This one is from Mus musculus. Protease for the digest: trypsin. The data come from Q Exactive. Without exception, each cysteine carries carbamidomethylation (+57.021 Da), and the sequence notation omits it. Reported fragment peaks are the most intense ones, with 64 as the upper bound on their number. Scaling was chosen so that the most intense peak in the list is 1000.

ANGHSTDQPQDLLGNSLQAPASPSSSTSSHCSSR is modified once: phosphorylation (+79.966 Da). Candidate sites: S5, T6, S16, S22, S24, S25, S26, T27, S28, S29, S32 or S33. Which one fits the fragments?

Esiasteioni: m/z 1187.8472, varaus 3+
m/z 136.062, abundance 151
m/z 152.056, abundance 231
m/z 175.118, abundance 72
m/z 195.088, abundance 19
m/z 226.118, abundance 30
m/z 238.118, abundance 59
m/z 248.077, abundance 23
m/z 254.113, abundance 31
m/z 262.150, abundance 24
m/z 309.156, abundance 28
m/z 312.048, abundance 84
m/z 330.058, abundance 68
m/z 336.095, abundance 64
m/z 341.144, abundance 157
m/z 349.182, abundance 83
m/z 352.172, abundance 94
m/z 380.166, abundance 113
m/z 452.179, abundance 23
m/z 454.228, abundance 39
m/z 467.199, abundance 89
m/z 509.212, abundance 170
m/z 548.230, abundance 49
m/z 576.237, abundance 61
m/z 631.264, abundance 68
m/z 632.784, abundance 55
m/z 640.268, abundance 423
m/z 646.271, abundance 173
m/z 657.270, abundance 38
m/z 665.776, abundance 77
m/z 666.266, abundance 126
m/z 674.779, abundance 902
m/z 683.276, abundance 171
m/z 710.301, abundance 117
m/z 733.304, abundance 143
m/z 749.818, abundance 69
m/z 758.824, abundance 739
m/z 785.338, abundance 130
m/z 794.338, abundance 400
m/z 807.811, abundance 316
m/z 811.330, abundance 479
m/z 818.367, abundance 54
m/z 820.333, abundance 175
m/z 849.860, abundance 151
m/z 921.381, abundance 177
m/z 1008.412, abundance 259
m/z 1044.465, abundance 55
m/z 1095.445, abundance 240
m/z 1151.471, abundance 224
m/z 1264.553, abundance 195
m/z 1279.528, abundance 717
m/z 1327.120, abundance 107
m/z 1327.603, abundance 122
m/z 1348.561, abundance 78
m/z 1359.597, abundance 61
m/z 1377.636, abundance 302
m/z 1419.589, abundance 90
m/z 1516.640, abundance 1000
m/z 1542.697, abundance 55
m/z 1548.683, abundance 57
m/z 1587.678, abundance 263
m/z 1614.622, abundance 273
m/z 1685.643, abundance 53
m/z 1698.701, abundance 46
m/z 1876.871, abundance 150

Site = S22; peptide = ANGHSTDQPQDLLGNSLQAPAS[+79.9663]PSSSTSSHCSSR. It is S22, and not S24, that fits y12^2 at 640.268 and y12 at 1279.528. y12^2 at 640.268, y10 at 1095.445 and y12 at 1279.528 will fit S22 but will not fit S25. The ion evidence from y12^2 at 640.268, y9 at 1008.412 and y12 at 1279.528 matches a modified S22 and not a modification on S26.

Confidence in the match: confident
Peak annotations: 175.118 (y1), 262.150 (y2), 349.182 (y3), 509.212 (y4), 646.271 (y5), 733.304 (y6), 820.333 (y7), 921.381 (y8), 1008.412 (y9), 1095.445 (y10), 548.230 (y10^2), 1279.528 (y12), 640.268 (y12^2), 1614.622 (y15), 807.811 (y15^2), 1685.643 (y16), 380.166 (b4), 467.199 (b5), 683.276 (b7), 811.330 (b8), 1151.471 (b11), 576.237 (b11^2), 1264.553 (b12), 632.784 (b12^2), 1377.636 (b13), 818.367 (b16^2), 1876.871 (b18), 631.264 (y12-H2O^2), 1348.561 (y13-H3PO4), 674.779 (y13-H3PO4^2), 1419.589 (y14-H3PO4), 710.301 (y14-H3PO4^2), 1516.640 (y15-H3PO4), 758.824 (y15-H3PO4^2), 1587.678 (y16-H3PO4), 794.338 (y16-H3PO4^2), 1327.120 (y26-H3PO4^2), 1542.697 (y30-H3PO4^2), 352.172 (a4), 195.088 (int. GH), 226.118 (int. QP), 336.095 (int. PAS[+79.9663]), 341.144 (int. DQP), 454.228 (int. PQDL)